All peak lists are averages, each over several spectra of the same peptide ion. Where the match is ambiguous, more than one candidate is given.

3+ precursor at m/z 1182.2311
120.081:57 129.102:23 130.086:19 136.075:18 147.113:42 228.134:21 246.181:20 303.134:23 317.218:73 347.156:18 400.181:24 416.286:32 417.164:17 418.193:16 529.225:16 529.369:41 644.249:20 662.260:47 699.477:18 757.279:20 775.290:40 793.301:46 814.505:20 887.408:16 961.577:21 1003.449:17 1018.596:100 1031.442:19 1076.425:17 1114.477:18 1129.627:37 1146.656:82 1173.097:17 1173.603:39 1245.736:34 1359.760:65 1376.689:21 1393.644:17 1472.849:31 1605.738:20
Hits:
* SSATAEDMPDASFAGQQ[Deamidated]ETFLNVQGFDAVLVAVK [tentative, 40%]
* SSATAEDMPDASFAGQ[Deamidated]QETFLNVQGFDAVLVAVK [tentative, 40%]
* SSATAEDMPDASFAGQQETFLN[Deamidated]VQGFDAVLVAVK [doubtful, 15%]
Same sequence; the site is what is uncertain.
Source protein: Phosphoenolpyruvate synthase (ppsA, P23538); Protein positions: 128-161; Organism: Escherichia coli
Assigned peaks under the best match:
Imm-F 120.081
y1-H2O+ 129.102
y1-NH3+ 130.086
y1+ 147.113
internal LN 228.134
y2+ 246.181
y3+ 317.218
b4+ 347.156
b5-H2O+ 400.181
y4+ 416.286
internal TAED 417.164
b5+ 418.193
b6-H2O+ 529.225
y5+ 529.369
b7-H2O+ 644.249
b7+ 662.260
y7+ 699.477
b8-H2O+ 775.290
b8+ 793.301
y8+ 814.505
y9+ 961.577
y10+ 1018.596
b11+ 1076.425
y11-NH3+ 1129.627
y11+ 1146.656
y12+ 1245.736
y13+ 1359.760
y26++ 1376.689
y14+ 1472.849

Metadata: Sample species: Escherichia coli. MS2 fragmentation method: HCD.